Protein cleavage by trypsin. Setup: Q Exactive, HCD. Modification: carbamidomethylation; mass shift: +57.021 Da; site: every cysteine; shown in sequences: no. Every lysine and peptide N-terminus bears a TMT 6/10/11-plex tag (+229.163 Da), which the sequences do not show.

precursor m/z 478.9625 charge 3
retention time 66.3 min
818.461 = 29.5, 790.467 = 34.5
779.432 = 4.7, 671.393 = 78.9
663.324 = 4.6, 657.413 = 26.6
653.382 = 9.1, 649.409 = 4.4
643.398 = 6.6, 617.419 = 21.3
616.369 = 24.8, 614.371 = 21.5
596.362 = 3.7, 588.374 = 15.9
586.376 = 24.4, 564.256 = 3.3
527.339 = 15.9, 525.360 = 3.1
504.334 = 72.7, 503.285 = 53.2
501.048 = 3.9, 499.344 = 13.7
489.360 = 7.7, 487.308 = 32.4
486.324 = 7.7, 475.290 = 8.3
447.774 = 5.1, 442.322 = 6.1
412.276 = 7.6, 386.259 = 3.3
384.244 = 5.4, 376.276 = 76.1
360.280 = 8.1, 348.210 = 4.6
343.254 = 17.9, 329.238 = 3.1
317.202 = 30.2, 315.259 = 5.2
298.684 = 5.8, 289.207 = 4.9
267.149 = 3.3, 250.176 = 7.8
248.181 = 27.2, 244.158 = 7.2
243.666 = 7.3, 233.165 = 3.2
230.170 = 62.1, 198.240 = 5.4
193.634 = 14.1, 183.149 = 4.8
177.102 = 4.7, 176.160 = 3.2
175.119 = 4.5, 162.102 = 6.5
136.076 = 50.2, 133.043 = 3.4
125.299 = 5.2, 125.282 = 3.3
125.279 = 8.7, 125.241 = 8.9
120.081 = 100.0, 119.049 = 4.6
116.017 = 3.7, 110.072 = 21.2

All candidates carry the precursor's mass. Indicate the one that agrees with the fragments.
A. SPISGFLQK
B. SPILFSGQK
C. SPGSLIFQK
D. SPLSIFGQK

Option: A; peptide: SPISGFLQK.

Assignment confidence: very high, 99%
Annotated peaks: 120.081 (Imm-F); 671.393 (b5); 376.276 (y1); 504.334 (y2); 230.170 (cleaved tag); 790.467 (a6); 487.308 (y2-NH3); 317.202 (b1); 818.461 (b6); 586.376 (a4); 614.371 (b4); 617.419 (y3); 527.339 (b3); 499.344 (a3); 653.382 (b5-H2O); 486.324 (y2-H2O); 244.158 (y2-NH3(2+)); 643.398 (a5); 289.207 (a1); 596.362 (b4-H2O); 386.259 (a2)